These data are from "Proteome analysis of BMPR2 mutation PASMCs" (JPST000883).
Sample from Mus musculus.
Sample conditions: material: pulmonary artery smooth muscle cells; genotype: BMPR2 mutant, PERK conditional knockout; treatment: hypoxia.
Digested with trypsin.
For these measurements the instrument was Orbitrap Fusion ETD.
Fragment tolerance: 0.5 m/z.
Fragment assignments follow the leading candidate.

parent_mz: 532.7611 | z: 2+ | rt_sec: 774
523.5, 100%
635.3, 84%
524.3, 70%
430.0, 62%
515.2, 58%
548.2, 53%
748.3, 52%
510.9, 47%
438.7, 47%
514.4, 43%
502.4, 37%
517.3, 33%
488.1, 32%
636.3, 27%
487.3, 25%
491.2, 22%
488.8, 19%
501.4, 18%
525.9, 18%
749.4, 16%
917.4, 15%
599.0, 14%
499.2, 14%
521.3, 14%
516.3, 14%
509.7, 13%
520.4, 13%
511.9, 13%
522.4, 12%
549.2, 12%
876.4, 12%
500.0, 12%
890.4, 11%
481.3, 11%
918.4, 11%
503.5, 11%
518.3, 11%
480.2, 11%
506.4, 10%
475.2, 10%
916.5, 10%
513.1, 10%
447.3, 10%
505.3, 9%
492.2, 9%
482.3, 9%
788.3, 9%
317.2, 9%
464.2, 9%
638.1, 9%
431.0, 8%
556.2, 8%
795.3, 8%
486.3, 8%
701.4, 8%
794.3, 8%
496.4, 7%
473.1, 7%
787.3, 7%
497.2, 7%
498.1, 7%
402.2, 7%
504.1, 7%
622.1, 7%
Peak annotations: 491.2: y4; 548.2: y5; 635.3: y6; 748.3: y7; 876.4: y8; 438.7: y8^2; 317.2: b3; 517.3: b5; 890.4: b9; 499.2: b5-H2O; 556.2: b6-H2O; 402.2: a4; 523.5: prec-H2O^2; 492.2: y4+i; 518.3: b5+i; 549.2: y5+i; 636.3: y6+i; 749.4: y7+i
Potential peptides:
#1 TSQLSGGMQR - near certain, 99%
Elemental formula: C41H73N15O16S; Monoisotopic mass: 1063.5080 Da; Bond coverage: 6 of 9; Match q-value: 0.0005; Protein match: Phospholipid-transporting ATPase ABCA1 (Abca1, P41233); Position in protein: 1030-1039; Measured neutral mass: 1063.508 Da; Residues the ladder does not order: T1-S2, G7-Q9